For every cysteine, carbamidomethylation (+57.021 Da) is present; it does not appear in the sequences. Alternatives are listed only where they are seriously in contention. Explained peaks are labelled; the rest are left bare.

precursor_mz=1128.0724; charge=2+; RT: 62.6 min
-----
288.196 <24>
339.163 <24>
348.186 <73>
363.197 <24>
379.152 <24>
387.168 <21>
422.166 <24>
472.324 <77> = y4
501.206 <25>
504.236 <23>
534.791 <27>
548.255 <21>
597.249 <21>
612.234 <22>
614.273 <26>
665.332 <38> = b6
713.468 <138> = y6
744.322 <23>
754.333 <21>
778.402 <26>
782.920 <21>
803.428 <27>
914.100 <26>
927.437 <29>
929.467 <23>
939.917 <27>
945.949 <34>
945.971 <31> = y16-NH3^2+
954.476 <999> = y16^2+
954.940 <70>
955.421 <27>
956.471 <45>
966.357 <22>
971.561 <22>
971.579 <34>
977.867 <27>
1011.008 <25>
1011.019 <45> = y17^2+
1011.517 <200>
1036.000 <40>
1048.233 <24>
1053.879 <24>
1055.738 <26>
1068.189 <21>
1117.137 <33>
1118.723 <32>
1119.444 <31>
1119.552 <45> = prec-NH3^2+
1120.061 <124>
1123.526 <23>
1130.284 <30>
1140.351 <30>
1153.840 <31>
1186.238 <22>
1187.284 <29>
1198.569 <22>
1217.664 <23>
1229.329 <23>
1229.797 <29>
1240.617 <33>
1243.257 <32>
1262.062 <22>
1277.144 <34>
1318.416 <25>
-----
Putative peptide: YAIPGYNFNNMEQLQAIIR
Assignment confidence: highly likely
Mass error: +4.3 ppm | Explained intensity: 42% | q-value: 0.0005 | Measured neutral mass: 2254.130 Da | Stretches of unproven order: Y1-A2, P4-Y6, N7-Q13, L14-Q15, A16-R19

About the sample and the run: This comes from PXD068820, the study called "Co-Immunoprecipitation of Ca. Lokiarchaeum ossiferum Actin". The sample was prepared from Candidatus Lokiarchaeum ossiferum. Experimental condition: material: formaldehyde-crosslinked cell lysate; treatment: IgG beads (control); extract: immunoprecipitation, on-bead digest. Protein cleavage by trypsin. Instrument | timsTOF HT.